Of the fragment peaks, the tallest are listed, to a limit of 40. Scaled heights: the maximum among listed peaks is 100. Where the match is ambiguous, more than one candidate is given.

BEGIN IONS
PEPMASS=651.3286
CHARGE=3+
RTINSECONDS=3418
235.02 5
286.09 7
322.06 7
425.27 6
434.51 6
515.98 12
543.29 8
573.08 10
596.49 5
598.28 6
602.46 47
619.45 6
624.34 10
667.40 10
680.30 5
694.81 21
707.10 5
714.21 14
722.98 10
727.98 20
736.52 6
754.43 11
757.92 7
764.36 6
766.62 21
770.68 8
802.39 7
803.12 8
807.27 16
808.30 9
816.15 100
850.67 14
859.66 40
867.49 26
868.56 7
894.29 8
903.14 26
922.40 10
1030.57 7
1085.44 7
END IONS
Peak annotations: [(235.02, "y2"), (322.06, "y3"), (434.51, "b9++"), (515.98, "b10++"), (543.29, "y10++"), (573.08, "b11++"), (602.46, "b18+++"), (667.40, "b7"), (680.30, "y7"), (694.81, "b13++"), (714.21, "b14-H2O++ or b14-NH3++"), (722.98, "b14++"), (754.43, "b8"), (766.62, "b15++"), (816.15, "b16++"), (850.67, "b17-H2O++"), (859.66, "b17++"), (867.49, "b9"), (868.56, "b9 13C"), (903.14, "b18++"), (922.40, "y9"), (1030.57, "b10"), (1085.44, "y10")]
Top hit: AAARPTVSIYNKDGSVSSE 99%
Precursor error: -0.4 ppm
Explained intensity: 75%
Bonds covered: 12 of 18
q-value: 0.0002
Protein's organism: Schizosaccharomyces pombe

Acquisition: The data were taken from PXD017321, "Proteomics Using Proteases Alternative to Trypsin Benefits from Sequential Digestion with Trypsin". The sample originates from Schizosaccharomyces pombe OY26. Experimental condition: strain: oy26; material: whole cell lysate; extract: in-gel digest with GluC. Enzyme: Glu-C. Precursors were fragmented using CID; instrument: LTQ Orbitrap Elite. Fragment masses are of low resolution, good to about 0.5 m/z.